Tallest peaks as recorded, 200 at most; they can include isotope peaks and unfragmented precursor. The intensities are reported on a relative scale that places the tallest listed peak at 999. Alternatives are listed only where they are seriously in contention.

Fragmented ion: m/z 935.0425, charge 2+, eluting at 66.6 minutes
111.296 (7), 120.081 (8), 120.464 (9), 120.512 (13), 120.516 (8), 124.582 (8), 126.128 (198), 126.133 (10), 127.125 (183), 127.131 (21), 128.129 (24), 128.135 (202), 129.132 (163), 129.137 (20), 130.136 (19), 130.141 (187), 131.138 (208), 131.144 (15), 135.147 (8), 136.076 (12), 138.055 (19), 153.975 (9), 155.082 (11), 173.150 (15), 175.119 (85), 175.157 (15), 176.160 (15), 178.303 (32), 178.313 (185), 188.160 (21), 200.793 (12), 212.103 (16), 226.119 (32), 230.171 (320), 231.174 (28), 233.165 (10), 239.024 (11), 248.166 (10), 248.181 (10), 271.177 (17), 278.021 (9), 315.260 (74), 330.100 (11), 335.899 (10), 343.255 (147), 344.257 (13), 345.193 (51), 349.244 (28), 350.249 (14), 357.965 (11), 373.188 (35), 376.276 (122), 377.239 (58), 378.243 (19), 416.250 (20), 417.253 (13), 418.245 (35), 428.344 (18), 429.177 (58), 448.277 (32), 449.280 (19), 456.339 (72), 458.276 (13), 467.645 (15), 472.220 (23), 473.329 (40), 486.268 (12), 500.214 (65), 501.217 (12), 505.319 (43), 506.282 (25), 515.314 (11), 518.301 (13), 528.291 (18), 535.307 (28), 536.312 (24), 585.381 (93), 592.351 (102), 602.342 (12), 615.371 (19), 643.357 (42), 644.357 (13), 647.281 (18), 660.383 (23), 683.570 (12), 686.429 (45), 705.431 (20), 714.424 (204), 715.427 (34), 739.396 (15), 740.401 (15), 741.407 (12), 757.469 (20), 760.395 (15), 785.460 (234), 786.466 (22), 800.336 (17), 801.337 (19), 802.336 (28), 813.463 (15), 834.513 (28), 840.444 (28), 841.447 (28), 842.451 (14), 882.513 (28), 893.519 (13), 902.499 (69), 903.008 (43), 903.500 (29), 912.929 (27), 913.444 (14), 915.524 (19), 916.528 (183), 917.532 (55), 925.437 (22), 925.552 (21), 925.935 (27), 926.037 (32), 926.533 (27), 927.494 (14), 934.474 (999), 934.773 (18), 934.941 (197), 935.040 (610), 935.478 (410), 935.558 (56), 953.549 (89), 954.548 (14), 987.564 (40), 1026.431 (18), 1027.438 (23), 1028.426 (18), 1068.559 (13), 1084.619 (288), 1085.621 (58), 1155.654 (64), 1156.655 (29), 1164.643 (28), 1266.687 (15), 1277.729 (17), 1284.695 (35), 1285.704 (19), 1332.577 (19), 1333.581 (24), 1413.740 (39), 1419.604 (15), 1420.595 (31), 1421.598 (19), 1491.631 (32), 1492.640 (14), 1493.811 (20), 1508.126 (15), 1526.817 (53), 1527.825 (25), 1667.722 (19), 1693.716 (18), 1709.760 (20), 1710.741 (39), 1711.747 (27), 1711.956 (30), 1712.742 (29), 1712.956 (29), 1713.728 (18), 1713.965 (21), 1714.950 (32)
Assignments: 376.28 (y(1) +K[TMT6plex]) | 505.32 (y(2) +E) | 592.35 (y(3) +S) | 705.43 (y(4) +I) | 916.53 (y(6) +PN) | 987.56 (y(7) +A) | 1084.62 (y(8) +P) | 1155.65 (y(9) +A) | 1284.70 (y(10) +E) | 1413.74 (y(11) +E) | 1526.82 (y(12) +I) | 343.26 (b(1) +[TMT6plex]-I) | 456.34 (b(2) +I) | 585.38 (b(3) +E) | 714.42 (b(4) +E) | 785.46 (b(5) +A) | 882.51 (b(6) +P) | 953.55 (b(7) +A) | 1164.64 (b(9) +PN) | 1277.73 (b(10) +I) | 1493.81 (b(12) +SE) | 1266.69 (y(10)-H2O) | 315.26 (a(1)) | 428.34 (a(2)) | 686.43 (a(4)) | 757.47 (a(5)) | 925.55 (a(7)) | 926.04 (p-H2O++) | 935.04 (p++) | 212.10 (internal PN) | 230.17 (tag ion) | 126.13 (reporter ion) | 126.13 (reporter ion) | 127.13 (reporter ion) | 127.13 (reporter ion) | 128.13 (reporter ion) | 128.14 (reporter ion) | 129.13 (reporter ion) | 129.14 (reporter ion) | 130.14 (reporter ion) | 130.14 (reporter ion) | 131.14 (reporter ion) | 131.14 (reporter ion) | 231.17 (tag ion iso1) | 344.26 (b(1) iso1) | 715.43 (b(4) iso1) | 786.47 (b(5) iso1) | 917.53 (y(6) iso1) | 926.53 (p-H2O++ iso1) | 954.55 (b(7) iso1) | 1085.62 (y(8) iso1) | 1156.66 (y(9) iso1) | 1285.70 (y(10) iso1) | 1527.83 (y(12) iso1)
Interpretation: [TMT6plex]-IIEEAPAPNISEK[TMT6plex]
Assignment confidence: almost certain, 99%
Modified residues: a TMT 6/10/11-plex tag on the N-terminus and a TMT 6/10/11-plex tag on K13
Mass error: +2.3 ppm
Intensity explained: 53%
Stretches of unproven order: P8-N9

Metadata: The sample under study is from Arabidopsis thaliana. The sample: strain: Col-4; material: seedlings; genotype: wild type; medium: half-strength Murashige and Skoog, 1% sucrose, agar; fraction: 5. Digestion: trypsin. Fragmentation was carried out by HCD, with Orbitrap Fusion Lumos as the instrument.